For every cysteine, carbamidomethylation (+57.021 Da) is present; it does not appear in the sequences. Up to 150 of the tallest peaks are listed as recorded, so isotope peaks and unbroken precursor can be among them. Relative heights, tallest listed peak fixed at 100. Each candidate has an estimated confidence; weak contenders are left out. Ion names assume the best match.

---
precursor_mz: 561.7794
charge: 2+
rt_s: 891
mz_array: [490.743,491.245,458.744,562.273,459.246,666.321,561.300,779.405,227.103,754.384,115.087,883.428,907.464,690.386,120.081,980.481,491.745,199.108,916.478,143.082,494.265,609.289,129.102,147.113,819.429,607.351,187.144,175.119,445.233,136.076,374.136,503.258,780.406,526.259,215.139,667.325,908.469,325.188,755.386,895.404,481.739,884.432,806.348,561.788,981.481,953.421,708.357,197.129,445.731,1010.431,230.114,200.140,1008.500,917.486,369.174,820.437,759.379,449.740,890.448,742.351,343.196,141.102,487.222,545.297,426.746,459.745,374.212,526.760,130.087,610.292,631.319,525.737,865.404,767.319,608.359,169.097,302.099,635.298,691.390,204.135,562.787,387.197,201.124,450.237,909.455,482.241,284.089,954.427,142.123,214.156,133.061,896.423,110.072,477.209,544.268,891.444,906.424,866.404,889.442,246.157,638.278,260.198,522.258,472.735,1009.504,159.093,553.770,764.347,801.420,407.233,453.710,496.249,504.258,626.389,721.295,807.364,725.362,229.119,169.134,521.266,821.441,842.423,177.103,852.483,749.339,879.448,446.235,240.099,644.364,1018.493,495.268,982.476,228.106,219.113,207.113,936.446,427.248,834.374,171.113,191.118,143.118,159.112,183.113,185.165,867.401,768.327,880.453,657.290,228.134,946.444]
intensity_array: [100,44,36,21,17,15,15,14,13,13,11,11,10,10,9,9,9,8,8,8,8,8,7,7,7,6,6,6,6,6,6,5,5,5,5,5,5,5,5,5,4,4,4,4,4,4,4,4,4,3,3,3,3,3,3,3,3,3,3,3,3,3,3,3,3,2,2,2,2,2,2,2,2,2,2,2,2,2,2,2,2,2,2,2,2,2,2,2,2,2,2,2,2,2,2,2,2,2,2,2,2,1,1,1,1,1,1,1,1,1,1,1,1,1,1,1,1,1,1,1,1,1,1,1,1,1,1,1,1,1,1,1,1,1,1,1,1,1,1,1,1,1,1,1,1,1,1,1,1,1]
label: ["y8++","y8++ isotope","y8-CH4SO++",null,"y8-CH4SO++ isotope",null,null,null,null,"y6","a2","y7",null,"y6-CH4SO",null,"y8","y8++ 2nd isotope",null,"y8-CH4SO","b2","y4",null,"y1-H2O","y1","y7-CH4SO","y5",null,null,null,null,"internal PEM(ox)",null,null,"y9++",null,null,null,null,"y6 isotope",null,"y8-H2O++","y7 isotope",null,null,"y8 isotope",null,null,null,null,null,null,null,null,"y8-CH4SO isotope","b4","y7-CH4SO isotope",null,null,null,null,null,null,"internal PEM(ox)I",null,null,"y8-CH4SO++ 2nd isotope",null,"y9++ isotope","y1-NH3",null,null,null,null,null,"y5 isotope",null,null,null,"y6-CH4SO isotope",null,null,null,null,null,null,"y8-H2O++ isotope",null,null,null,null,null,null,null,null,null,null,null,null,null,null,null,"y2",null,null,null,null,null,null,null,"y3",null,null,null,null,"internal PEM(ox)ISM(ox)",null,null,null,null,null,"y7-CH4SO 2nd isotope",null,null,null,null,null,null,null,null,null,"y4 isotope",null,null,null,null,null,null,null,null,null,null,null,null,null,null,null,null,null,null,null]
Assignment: AAPEM(ox)ISM(ox)LK, 0.99
Modifications: oxidation on M5 and oxidation on M8
Formula: C47H83N11O16S2
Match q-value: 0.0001
Order taken from the database: none
Likely also present: ITQLYEQAR (2+), giving y1 175.119, b2 215.139, y2 246.157, b3 343.196, y3 374.212, y4 503.258, y5 666.321, y6 779.405, y7 907.464

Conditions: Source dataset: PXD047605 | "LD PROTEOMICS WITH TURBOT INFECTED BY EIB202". Taxonomy: Scophthalmus maximus. Recorded for this sample: material: liver lipid droplets; time: 48 hours post-injection; treatment: PBS injection (control). The protease here was trypsin. MS/MS on Q Exactive HF, fragmentation by HCD.